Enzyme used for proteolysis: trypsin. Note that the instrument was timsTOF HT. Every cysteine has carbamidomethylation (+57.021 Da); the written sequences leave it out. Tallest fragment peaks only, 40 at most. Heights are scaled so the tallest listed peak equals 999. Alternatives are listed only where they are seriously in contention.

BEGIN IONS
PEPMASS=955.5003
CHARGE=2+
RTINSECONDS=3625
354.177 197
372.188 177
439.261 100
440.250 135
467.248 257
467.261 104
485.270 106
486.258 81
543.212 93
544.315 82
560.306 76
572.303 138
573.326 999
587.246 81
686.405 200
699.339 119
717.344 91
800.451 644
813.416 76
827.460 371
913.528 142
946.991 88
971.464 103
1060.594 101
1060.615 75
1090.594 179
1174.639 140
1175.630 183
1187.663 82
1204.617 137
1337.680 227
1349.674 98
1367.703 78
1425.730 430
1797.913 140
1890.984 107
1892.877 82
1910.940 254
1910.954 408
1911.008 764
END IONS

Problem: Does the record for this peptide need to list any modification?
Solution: Yes. Reportable: deamidation on N8.

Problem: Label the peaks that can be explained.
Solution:
| m/z | ion |
|---|---|
| 354.18 | b4-H2O+ |
| 372.19 | b4+ |
| 467.26 | b5-H2O+ |
| 485.27 | b5+ |
| 572.30 | b6+ |
| 573.33 | y5+ |
| 686.41 | y6+ |
| 717.34 | b7-H2O+ |
| 800.45 | y7+ |
| 813.42 | y14++ |
| 913.53 | y8+ |
| 946.99 | parent-NH3++ |
| 1060.59 | y9+ |
| 1175.63 | y10+ |
| 1337.68 | b12+ |
| 1425.73 | y12+ |

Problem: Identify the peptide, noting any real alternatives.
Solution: GINSISYN[+0.9840]FLNLPSEIK [very strong, 99%]

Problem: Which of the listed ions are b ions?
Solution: b4, b5, b6 and b12.

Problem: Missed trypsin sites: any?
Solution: Count: 0.